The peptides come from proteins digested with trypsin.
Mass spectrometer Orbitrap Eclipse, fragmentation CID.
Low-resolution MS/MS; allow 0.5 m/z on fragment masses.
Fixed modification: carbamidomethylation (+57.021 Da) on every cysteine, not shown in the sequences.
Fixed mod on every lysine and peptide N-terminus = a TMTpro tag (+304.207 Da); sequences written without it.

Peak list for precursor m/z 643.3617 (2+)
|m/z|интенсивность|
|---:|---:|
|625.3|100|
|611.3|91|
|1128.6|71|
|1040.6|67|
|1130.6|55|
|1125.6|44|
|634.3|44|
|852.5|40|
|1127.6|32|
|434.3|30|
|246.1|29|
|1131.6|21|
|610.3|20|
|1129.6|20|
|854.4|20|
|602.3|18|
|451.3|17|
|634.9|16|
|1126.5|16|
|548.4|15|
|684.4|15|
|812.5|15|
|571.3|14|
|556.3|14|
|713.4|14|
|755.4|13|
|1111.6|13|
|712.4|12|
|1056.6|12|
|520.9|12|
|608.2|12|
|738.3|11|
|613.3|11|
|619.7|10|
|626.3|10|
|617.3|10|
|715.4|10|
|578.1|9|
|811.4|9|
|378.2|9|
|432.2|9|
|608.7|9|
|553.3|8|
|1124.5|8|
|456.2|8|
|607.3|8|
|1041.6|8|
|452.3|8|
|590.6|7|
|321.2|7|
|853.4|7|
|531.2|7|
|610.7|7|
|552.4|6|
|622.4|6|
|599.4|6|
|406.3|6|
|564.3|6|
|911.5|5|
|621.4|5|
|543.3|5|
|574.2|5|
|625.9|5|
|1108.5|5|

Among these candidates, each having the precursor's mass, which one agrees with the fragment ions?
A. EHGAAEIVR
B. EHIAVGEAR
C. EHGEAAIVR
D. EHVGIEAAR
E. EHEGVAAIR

Option B: EHIAVGEAR.

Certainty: very strong
Peak assignments: 1040.6 -> b7, 634.3 -> parent-H2O 2+, 852.5 -> y8, 434.3 -> b1, 246.1 -> y2, 854.4 -> b5, 602.3 -> y6, 684.4 -> b3, 571.3 -> b2, 556.3 -> b8 2+, 755.4 -> b4, 1111.6 -> b8, 520.9 -> b7 2+, 715.4 -> y7, 378.2 -> b4 2+, 432.2 -> y4, 553.3 -> b2-H2O, 1041.6 -> b7 M+1, 853.4 -> y8 M+1, 531.2 -> y5, 406.3 -> a1, 911.5 -> b6, 543.3 -> a2